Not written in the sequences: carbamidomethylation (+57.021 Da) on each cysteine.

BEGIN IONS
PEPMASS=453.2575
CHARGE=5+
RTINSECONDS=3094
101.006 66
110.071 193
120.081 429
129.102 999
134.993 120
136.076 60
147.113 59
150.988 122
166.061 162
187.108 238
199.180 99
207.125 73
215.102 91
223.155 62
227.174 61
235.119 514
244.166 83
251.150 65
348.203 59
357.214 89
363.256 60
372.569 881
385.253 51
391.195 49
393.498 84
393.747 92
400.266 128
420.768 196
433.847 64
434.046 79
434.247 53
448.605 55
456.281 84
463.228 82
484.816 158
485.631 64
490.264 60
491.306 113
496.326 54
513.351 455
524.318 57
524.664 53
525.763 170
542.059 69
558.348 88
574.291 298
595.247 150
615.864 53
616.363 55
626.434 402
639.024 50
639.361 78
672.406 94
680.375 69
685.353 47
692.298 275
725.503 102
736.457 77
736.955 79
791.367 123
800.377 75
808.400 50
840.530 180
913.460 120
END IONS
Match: PHIDNDVKLDFKDVLLRPK
Probability correct: 99%
Modified residues: none | Calculated mass: 2261.2532 Da | Mass error: -0.9 ppm | Intensity explained: 82% | Bond coverage: 17 of 18 | From protein: GMP reductase 2 (GMPR2, Q9P2T1) | Position in protein: 2-20 | Protein's organism: Homo sapiens | Neutral mass: 2261.251 Da
Peak assignments:
imm(H): 110.071
imm(F): 120.081
y1-H2O: 129.102
y1: 147.113
int. DV-CO: 187.108
int. LL-CO: 199.180
a2: 207.125
int. DV: 215.102
int. HI-CO: 223.155
int. LL: 227.174
b2: 235.119
y2: 244.166
int. HI: 251.150
b3: 348.203
int. KLD: 357.214
y6++: 363.256
y9+++: 372.569
int. DFK: 391.195
y3: 400.266
y7++: 420.768
y18^5: 433.847
y18^5 isotope: 434.046
y18^5 2nd isotope: 434.247
y11+++: 448.605
int. DVKL: 456.281
b4: 463.228
y8++: 484.816
int. FKDV: 490.264
y12+++: 491.306
y4-NH3: 496.326
y4: 513.351
y9++: 558.348
b10++: 574.291
y10++: 615.864
y10++ isotope: 616.363
y5: 626.434
y16+++: 639.024
y16+++ isotope: 639.361
y11++: 672.406
b6: 692.298
y6: 725.503
y12++: 736.457
y12++ isotope: 736.955
b7: 791.367
y7: 840.530

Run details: Source organism: Homo sapiens. The sample: run type: fraction series; material: ureter tissue; clinical group: healthy; extract: whole tissue protein extract, OFFGel isoelectric focusing prefractionation, tryptic digest; method: Q Exactive, 120 min reversed-phase gradient, DDA; fraction: OFFGel fraction 9. Protease for the digest: trypsin. Frag. method: HCD.